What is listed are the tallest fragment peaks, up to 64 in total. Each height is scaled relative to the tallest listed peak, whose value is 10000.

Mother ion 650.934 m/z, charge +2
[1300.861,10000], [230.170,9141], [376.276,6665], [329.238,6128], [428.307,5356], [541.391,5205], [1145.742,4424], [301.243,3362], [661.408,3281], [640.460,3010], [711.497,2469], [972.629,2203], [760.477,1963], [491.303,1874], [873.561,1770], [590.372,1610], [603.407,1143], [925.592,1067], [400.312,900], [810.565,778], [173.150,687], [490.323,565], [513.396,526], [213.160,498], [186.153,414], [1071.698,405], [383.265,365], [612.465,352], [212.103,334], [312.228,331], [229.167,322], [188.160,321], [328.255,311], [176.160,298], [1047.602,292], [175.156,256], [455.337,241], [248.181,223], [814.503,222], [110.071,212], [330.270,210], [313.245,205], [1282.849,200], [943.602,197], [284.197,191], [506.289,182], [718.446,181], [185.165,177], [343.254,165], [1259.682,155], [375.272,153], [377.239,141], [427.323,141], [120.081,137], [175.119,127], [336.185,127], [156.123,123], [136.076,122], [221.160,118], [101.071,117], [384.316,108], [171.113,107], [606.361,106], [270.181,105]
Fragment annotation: 376.28 -> y1; 491.30 -> y2; 590.37 -> y3; 661.41 -> y4; 760.48 -> y5; 873.56 -> y6; 972.63 -> y7; 329.24 -> b1; 428.31 -> b2; 541.39 -> b3; 640.46 -> b4; 711.50 -> b5; 810.57 -> b6; 925.59 -> b7; 301.24 -> a1; 400.31 -> a2; 513.40 -> a3; 612.47 -> a4; 1300.86 -> parent; 171.11 -> int VA; 185.17 -> int VL-CO; 213.16 -> int VL; 270.18 -> int VAV; 284.20 -> int LVA; 312.23 -> int VLV; 383.27 -> int VLVA; 230.17 -> cleaved tag
Proposed sequence: (tmt)-VVLVAVDK(tmt)
How sure: very strong
Other contenders: nothing close
Modified residues: a TMT 6/10/11-plex tag on the N-terminus and a TMT 6/10/11-plex tag on K8; Matched intensity: 84%; Bond coverage: 7 of 7; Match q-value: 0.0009; From protein: Complement C3 (C3, P01024); Order not fixed by the main ion series: none

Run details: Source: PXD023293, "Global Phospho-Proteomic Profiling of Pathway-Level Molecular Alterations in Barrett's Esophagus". The sample originates from Homo sapiens. Experimental condition: material: esophageal biopsy; multiplexed: Barrett's esophagus, paired adjacent normal and non-Barrett's control biopsies. Protease used: trypsin. Which instrument? Q Exactive HF-X. Peaks come from MaxQuant's processed lists, in which most multiply charged fragments are given as 1+.